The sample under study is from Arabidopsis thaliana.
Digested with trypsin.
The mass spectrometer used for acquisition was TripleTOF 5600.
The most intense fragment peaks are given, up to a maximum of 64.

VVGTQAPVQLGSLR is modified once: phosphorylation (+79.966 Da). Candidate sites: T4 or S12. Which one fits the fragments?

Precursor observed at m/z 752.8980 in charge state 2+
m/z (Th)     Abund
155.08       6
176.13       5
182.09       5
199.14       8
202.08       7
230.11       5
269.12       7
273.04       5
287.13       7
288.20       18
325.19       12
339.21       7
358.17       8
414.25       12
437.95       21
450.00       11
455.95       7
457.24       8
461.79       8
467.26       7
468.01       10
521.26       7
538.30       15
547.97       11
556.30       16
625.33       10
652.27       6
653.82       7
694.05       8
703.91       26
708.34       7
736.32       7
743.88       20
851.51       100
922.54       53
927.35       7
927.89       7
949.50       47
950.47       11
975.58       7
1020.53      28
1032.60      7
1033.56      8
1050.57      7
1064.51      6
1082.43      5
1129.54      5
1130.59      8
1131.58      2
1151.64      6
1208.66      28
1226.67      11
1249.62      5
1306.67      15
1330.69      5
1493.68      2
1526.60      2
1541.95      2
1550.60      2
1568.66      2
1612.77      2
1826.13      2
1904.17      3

The site of modification is S12; the peptide is VVGTQAPVQLGS(ph)LR. The fragment evidence, b6 at 556.30, y8 at 949.50 and y9 at 1020.53, agrees with S12 but not with T4.

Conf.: 0.99
Peak identities: y8-H3PO4 at 851.51 | y9-H3PO4 at 922.54 | y8 at 949.50 | y9 at 1020.53 | y12-H3PO4 at 1208.66 | p-H3PO4++ at 703.91 | p-H2O++ at 743.88 | y2 at 288.20 | b6 at 556.30 | b6-H2O at 538.30 | y12 at 1306.67 | internal PVQ at 325.19 | y4-H3PO4 at 414.25 | y11++ at 625.33 | b2 at 199.14 | internal GTQA at 358.17 | b11-NH3 at 1033.56 | y10-H2O at 1130.59 | b4-H2O at 339.21 | b5-H2O at 467.26 | b10-H2O at 975.58 | b11-H2O at 1032.60 | b11 at 1050.57 | y11-H3PO4 at 1151.64 | y11 at 1249.62 | b13 at 1330.69